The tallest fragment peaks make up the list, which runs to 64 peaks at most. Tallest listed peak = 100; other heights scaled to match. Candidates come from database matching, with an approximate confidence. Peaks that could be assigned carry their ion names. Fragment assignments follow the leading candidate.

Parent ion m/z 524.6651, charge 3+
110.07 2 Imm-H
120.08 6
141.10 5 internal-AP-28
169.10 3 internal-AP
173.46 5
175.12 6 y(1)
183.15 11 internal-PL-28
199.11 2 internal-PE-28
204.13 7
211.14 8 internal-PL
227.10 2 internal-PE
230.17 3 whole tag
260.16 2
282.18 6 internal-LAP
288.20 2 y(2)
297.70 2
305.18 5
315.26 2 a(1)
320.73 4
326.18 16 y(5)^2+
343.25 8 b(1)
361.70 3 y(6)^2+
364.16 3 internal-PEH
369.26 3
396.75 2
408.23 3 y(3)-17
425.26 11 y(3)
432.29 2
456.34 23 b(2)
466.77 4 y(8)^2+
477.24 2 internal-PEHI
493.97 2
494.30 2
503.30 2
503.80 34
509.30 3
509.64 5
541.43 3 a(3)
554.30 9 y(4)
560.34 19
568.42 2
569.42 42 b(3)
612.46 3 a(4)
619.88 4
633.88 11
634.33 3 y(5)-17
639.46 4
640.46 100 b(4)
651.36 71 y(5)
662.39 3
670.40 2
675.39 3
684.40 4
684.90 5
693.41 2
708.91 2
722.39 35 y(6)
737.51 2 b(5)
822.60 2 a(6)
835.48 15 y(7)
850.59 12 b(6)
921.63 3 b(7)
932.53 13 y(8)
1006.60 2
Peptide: (tmt)-LLLAPLAPEHIR (0.99)
PTMs: a TMT 6/10/11-plex tag on the N-terminus
Molecular formula: C71[13C]4H127N18[15N]O17
Theoretical neutral mass: 1570.9762 Da
Error: -1.7 ppm
Matched intensity: 75%
Bonds covered: 11 of 11
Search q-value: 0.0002
Protein's organism: Chaetomium thermophilum
Measured neutral mass: 1570.973 Da

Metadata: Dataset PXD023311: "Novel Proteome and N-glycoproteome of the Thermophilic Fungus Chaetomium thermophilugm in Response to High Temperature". The analysed material came from Thermochaetoides thermophila. Recorded for this sample: strain: CGMCC 3.17990; material: mycelium; medium: CCM medium; time: 3 days growth; temperature: 30, 50 and 55 °C mixed in one TMT set; fraction: 9. Enzyme: trypsin. Run on Q Exactive Plus, fragmented with HCD.